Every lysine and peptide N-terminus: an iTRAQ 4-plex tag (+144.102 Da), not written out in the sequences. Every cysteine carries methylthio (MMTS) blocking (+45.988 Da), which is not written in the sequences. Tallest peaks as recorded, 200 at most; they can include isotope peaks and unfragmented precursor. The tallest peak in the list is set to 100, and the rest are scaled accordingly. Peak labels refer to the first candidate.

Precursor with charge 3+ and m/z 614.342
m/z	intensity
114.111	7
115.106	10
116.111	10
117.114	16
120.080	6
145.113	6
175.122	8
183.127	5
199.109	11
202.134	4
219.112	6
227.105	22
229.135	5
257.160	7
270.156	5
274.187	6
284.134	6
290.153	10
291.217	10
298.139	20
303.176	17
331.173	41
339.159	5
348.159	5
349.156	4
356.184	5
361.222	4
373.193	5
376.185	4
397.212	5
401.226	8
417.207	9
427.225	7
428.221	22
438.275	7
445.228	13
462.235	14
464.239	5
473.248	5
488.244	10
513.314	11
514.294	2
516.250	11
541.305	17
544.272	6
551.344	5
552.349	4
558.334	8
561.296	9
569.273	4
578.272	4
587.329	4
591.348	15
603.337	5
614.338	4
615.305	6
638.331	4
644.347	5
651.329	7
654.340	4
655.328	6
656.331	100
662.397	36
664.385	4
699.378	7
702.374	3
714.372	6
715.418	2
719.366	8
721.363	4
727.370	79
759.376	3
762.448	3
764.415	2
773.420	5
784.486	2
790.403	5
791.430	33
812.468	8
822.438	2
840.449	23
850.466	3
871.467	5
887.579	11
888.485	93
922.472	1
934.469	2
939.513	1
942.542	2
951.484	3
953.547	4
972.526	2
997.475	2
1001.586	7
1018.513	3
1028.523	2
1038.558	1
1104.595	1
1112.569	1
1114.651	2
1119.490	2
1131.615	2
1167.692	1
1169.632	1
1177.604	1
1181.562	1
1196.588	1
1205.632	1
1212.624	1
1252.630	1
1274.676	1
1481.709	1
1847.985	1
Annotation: 274.19 y2 +VR, 591.35 y5 +FAV, 662.40 y6 +A, 791.43 y7 +E, 888.49 y8 +P, 1001.59 y9 +L, 1114.65 y10 +L, 202.13 b1 +G, 331.17 b2 +E, 428.22 b3 +P, 541.31 b4 +L, 656.33 b5 +D, 727.37 b6 +A, 840.45 b7 +L, 953.55 b8 +L, 257.16 y2-NH3, 773.42 y7-H2O, 871.47 y8-NH3, 1167.69 y11-H2O, 638.33 b5-H2O, 822.44 b7-H2O, 303.18 a2, 513.31 a4, 699.38 a6, 219.11 int AF, 298.14 int PEA, 615.31 int PEAFAV, 120.08 immonium F, 114.11 reporter, 115.11 reporter, 116.11 reporter, 117.11 reporter
Leading candidate: GEPLDALLPEAFAVVR 0.99
Explained intensity: 61%
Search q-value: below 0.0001
Taxon: Acidithiobacillus ferrooxidans
Precursor neutral mass: 1840.004 Da
Residues whose order the peaks leave open: F12-V14, V15-R16

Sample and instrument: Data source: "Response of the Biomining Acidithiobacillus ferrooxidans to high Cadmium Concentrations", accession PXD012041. Origin (species): Acidithiobacillus ferrooxidans ATCC 53993. Sample details: strain: ATCC 53993; material: cells; itraq mix: control (114), adapted to 100 mM CdSO4 (115), 60 min shock in 75 mM CdSO4 (116). The protein sample was treated with trypsin for digestion. The peptides were measured on TripleTOF 5600.